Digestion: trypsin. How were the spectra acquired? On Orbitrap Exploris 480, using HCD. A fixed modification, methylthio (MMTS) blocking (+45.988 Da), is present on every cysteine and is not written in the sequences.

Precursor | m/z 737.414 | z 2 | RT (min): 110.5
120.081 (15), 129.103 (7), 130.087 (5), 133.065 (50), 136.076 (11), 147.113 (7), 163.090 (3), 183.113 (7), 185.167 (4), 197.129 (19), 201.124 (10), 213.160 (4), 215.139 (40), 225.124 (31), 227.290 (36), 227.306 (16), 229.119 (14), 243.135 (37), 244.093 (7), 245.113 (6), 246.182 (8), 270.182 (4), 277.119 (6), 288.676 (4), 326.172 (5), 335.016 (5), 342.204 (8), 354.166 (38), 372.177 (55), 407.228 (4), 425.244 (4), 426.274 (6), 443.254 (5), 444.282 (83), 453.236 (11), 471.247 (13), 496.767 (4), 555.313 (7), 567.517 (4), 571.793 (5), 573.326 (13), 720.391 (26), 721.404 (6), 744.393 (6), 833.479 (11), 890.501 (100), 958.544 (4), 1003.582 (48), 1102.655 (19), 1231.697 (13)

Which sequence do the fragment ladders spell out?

The neutral mass of the precursor (m/z 737.414, 2+) is 1472.813 Da.

With water plus a proton (19.018) as the starting point, the y ladder from the C-terminus reads:
y1 147.113: +128.095 = K
y2 246.182: +99.069 = V
y4 444.282: +198.100 = possibly P + T (order not shown)
y5 573.326: +129.044 = E
y6 720.391: +147.065 = F
y7 833.479: +113.088 = L/I
y8 890.501: +57.022 = G
y9 1003.582: +113.081 = L/I
y10 1102.655: +99.073 = V
y11 1231.697: +129.042 = E
Subtracting the last y ion from MH+: 242.12 = possibly E + L/I, or K + N (order not shown)

b ladder, starting at 1.007 for a proton, read from the N-terminus:
b2 243.135: +242.128 = possibly E + L/I, or K + N (order not shown)
b3 372.177: +129.042 = E
b4 471.247: +99.070 = V

The steps fix [242.128]EVLGLFE[198.100]VK, where a mass stands for residues that they leave open. Read L as L or I.

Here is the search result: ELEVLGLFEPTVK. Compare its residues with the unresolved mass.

Gap 242.128 -> EL (242.127)
Gap 198.100 -> PT (198.100)
Calculated mass 1472.813 Da; observed 1472.813 Da.

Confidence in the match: 0.99
Peak labels:
immonium F 120.081
y_1-H2O 129.103
y_1-NH3 130.087
y_1 147.113
int TV-H2O 183.113
int VL-CO 185.167
int TV 201.124
int VL 213.160
a_2 215.139
b_2-H2O 225.124
int EV 229.119
b_2 243.135
y_2 246.182
int VLG 270.182
int FE 277.119
int LEV 342.204
b_3-H2O 354.166
b_3 372.177
y_4-H2O 426.274
a_4 443.254
y_4 444.282
b_4-H2O 453.236
b_4 471.247
y_5-H2O 555.313
y_5 573.326
y_6 720.391
y_7 833.479
y_8 890.501
y_9 1003.582
y_10 1102.655
y_11 1231.697